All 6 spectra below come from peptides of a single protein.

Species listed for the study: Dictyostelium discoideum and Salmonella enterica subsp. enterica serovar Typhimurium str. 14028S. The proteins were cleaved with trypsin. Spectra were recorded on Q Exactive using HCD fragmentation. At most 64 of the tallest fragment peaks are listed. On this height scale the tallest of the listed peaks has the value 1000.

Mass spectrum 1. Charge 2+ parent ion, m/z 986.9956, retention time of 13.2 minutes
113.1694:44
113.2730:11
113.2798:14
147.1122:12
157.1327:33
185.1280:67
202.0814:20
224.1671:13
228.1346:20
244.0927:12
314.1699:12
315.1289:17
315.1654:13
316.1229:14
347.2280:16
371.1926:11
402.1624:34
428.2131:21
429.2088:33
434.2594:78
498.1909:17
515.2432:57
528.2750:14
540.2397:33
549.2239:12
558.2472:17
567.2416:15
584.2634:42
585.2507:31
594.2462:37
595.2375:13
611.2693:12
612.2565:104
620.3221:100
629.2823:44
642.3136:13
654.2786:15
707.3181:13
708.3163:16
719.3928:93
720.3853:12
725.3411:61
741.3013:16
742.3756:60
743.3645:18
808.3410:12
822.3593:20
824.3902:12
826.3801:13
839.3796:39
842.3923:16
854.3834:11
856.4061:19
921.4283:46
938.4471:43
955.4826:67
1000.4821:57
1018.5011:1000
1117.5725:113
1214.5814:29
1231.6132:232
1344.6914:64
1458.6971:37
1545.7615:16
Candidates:
  IAENSNINVPSDVGESSLK 99%
Fragment annotation:
* 147.1122 = y1
* 347.2280 = y3
* 434.2594 = y4
* 620.3221 = y6
* 719.3928 = y7
* 1018.5011 = y10
* 1117.5725 = y11
* 1231.6132 = y12
* 1344.6914 = y13
* 1545.7615 = y15
* 185.1280 = b2
* 314.1699 = b3
* 428.2131 = b4
* 515.2432 = b5
* 629.2823 = b6
* 742.3756 = b7
* 856.4061 = b8
* 955.4826 = b9
* 1000.4821 = y10-18
* 1214.5814 = y12-17
* 611.2693 = b6-18
* 612.2565 = b6-17
* 725.3411 = b7-17
* 839.3796 = b8-17
* 938.4471 = b9-17
* 157.1327 = a2
* 202.0814 = int. NS
* 228.1346 = int. NI
* 244.0927 = int. EN
* 315.1289 = int. AEN
* 315.1654 = int. SNI
* 316.1229 = int. NSN
* 402.1624 = int. AENS
* 429.2088 = int. NSNI
* 585.2507 = int. PSDVGE

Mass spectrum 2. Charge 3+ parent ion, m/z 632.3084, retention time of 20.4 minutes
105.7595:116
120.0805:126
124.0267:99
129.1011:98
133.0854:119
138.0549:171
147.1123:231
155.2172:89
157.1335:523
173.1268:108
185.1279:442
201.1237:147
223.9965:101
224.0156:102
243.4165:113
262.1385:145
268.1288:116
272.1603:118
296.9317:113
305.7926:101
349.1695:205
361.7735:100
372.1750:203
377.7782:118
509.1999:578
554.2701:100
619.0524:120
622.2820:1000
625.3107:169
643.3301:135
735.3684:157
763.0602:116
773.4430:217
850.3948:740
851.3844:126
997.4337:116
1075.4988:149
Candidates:
  LASIEELAAM[Oxidation]DILC[Carbamidomethyl]SDK 99%
Fragment annotation:
* 147.1123 = y1
* 262.1385 = y2
* 349.1695 = y3
* 509.1999 = y4
* 622.2820 = y5
* 735.3684 = y6
* 850.3948 = y7
* 997.4337 = y8
* 185.1279 = b2
* 272.1603 = b3
* 643.3301 = b6
* 129.1011 = y1-18
* 1075.4988 = y10-64
* 625.3107 = b6-18
* 157.1335 = a2
* 173.1268 = int. SI-28
* 201.1237 = int. SI
* 372.1750 = int. IEE

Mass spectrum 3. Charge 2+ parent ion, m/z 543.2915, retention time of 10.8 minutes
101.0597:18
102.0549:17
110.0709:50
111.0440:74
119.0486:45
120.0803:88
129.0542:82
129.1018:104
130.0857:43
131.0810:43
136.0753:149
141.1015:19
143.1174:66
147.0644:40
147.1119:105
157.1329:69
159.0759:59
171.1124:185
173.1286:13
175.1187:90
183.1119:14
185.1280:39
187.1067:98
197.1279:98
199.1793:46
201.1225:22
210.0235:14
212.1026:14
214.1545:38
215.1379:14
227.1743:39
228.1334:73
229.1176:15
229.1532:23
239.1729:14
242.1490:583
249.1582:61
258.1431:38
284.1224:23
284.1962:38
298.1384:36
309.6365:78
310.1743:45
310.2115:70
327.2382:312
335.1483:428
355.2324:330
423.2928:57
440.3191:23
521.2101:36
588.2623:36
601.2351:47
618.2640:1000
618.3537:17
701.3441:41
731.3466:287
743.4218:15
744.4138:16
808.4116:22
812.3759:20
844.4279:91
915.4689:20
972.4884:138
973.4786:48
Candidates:
  IGAIIPADC[Carbamidomethyl]R 99%
Fragment annotation:
* 175.1187 = y1
* 335.1483 = y2
* 521.2101 = y4
* 618.2640 = y5
* 309.6365 = y5(2+)
* 731.3466 = y6
* 844.4279 = y7
* 915.4689 = y8
* 972.4884 = y9
* 171.1124 = b2
* 242.1490 = b3
* 355.2324 = b4
* 601.2351 = y5-17
* 143.1174 = a2
* 214.1545 = a3
* 327.2382 = a4
* 157.1329 = int. AI-28
* 185.1280 = int. AI
* 199.1793 = int. II-28
* 227.1743 = int. II
* 284.1224 = int. PAD

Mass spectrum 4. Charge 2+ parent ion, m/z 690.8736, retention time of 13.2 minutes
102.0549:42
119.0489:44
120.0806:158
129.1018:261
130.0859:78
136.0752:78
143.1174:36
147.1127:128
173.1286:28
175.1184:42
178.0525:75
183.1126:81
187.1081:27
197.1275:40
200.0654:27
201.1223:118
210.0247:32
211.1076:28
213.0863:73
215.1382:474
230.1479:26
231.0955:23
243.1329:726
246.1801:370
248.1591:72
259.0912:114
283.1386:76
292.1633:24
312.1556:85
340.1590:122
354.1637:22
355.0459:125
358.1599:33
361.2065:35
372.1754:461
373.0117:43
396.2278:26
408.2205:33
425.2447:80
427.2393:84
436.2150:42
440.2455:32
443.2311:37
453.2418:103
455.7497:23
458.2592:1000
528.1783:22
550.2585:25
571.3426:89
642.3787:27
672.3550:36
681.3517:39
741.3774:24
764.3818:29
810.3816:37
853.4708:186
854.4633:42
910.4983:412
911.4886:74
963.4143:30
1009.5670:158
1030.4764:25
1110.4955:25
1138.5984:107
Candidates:
  LEEVGPNAIPDVK 99%
Fragment annotation:
* 147.1127 = y1
* 246.1801 = y2
* 361.2065 = y3
* 458.2592 = y4
* 571.3426 = y5
* 642.3787 = y6
* 853.4708 = y8
* 427.2393 = y8(2+)
* 910.4983 = y9
* 455.7497 = y9(2+)
* 1009.5670 = y10
* 1138.5984 = y11
* 243.1329 = b2
* 372.1754 = b3
* 129.1018 = y1-18
* 130.0859 = y1-17
* 440.2455 = y4-18
* 354.1637 = b3-18
* 215.1382 = a2
* 213.0863 = int. PD
* 231.0955 = int. EE-28
* 259.0912 = int. EE
* 283.1386 = int. PNA
* 312.1556 = int. PDV
* 340.1590 = int. GPNA
* 358.1599 = int. EEV
* 102.0549 = imm(E)

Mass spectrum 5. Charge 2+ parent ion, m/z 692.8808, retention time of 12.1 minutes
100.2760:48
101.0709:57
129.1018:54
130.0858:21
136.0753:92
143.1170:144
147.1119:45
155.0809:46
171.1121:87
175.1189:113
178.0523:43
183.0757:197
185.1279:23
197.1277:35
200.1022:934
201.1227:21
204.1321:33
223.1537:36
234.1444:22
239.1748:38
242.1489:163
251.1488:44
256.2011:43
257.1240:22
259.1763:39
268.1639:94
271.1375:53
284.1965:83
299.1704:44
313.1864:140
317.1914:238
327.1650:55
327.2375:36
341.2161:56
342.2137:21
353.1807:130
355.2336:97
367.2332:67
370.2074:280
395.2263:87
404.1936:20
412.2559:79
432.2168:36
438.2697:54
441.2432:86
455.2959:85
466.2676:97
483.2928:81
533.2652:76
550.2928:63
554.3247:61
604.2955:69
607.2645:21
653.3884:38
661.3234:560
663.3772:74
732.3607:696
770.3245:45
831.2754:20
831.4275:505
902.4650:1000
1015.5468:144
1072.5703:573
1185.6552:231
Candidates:
  AQIGIAVAGATDAAR 99%
Fragment annotation:
* 175.1189 = y1
* 317.1914 = y3
* 432.2168 = y4
* 533.2652 = y5
* 604.2955 = y6
* 661.3234 = y7
* 732.3607 = y8
* 831.4275 = y9
* 902.4650 = y10
* 1015.5468 = y11
* 1072.5703 = y12
* 1185.6552 = y13
* 200.1022 = b2
* 313.1864 = b3
* 370.2074 = b4
* 483.2928 = b5
* 554.3247 = b6
* 653.3884 = b7
* 183.0757 = b2-17
* 353.1807 = b4-17
* 466.2676 = b5-17
* 342.2137 = a4
* 455.2959 = a5
* 143.1170 = int. IG-28
* 171.1121 = int. IG
* 185.1279 = int. IA
* 242.1489 = int. QI
* 284.1965 = int. IGI
* 299.1704 = int. QIG
* 341.2161 = int. GIAV
* 355.2336 = int. IGIA
* 412.2559 = int. QIGI
* 101.0709 = imm(Q)

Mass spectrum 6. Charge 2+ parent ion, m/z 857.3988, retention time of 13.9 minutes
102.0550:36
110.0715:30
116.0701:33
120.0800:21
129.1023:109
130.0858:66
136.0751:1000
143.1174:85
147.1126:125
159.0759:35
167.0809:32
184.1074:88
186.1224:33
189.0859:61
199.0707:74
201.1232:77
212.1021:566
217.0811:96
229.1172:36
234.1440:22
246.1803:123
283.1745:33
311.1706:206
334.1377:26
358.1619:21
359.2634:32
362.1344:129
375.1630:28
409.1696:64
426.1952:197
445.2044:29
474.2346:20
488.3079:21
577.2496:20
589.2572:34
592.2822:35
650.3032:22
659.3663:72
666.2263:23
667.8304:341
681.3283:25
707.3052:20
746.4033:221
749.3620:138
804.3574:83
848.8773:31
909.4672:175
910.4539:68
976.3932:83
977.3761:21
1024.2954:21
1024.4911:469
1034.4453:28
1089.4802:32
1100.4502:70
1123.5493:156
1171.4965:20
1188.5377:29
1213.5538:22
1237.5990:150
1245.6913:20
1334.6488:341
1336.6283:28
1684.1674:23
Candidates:
  DTYPNVDYSGNEIVK 99%
Fragment annotation:
* 147.1126 = y1
* 246.1803 = y2
* 359.2634 = y3
* 488.3079 = y4
* 659.3663 = y6
* 746.4033 = y7
* 909.4672 = y8
* 1024.4911 = y9
* 1123.5493 = y10
* 1237.5990 = y11
* 1334.6488 = y12
* 667.8304 = y12(2+)
* 749.3620 = y13(2+)
* 217.0811 = b2
* 129.1023 = y1-18
* 130.0858 = y1-17
* 199.0707 = b2-18
* 362.1344 = b3-18
* 189.0859 = a2
* 848.8773 = precursor-17(2+)
* 184.1074 = int. PN-28
* 212.1021 = int. PN
* 311.1706 = int. PNV
* 375.1630 = int. YPN
* 426.1952 = int. PNVD
* 474.2346 = int. YPNV
* 589.2572 = int. PNVDY
* 102.0550 = imm(E)
* 136.0751 = imm(Y)

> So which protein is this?
Probable plasma membrane ATPase (patB, P54679, Dictyostelium discoideum).

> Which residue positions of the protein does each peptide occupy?
IAENSNINVPSDVGESSLK (80-98), LEEVGPNAIPDVK (193-205), IGAIIPADCR (302-311), LASIEELAAMDILCSDK (465-481), DTYPNVDYSGNEIVK (533-547), AQIGIAVAGATDAAR (739-753).

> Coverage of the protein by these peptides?
8% coverage, from 89 of 1058 residues.